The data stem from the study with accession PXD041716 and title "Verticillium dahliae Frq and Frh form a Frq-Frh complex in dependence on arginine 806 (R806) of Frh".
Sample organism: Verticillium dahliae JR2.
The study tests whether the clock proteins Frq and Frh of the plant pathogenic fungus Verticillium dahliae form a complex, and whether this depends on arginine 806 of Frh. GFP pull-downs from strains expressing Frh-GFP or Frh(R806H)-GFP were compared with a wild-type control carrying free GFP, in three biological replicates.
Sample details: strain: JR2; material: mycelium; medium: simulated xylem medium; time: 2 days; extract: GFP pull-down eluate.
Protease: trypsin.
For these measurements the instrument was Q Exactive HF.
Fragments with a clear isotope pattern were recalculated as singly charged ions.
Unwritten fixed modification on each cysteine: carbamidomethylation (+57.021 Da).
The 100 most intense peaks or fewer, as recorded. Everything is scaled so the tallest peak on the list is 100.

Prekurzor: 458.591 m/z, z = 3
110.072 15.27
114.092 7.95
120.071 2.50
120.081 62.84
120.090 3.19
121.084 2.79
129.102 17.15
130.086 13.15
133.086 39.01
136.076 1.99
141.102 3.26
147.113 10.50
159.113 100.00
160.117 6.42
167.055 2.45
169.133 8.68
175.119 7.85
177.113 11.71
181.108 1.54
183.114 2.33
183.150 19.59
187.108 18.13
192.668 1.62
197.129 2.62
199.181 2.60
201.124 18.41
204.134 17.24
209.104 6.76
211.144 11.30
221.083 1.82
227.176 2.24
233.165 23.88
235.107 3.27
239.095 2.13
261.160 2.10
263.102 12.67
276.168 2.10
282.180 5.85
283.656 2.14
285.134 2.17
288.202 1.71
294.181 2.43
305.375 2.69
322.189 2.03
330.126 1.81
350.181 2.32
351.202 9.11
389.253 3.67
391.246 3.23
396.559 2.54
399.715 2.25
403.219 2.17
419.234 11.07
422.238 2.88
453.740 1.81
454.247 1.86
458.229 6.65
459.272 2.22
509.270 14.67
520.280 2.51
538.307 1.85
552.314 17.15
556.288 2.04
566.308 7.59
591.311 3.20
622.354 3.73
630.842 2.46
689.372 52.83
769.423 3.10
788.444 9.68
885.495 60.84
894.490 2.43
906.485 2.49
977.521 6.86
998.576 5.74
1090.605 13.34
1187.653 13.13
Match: IFDLPVHYTLR
Probability correct: 0.99
Runners-up: none
Elemental formula: C66H100N16O16 | Theoretical neutral mass: 1372.7503 Da | Protein's organism: Verticillium dahliae | Measured neutral mass: 1372.751 Da
Annotated peaks:
110.07	immonium H
120.08	immonium F
121.08	immonium F isotope
136.08	immonium Y
175.12	y1
233.17	a2
261.16	b2
288.20	y2
389.25	y3
552.31	y4
630.84	y10++
689.37	y5
788.44	y6
885.50	y7
998.58	y8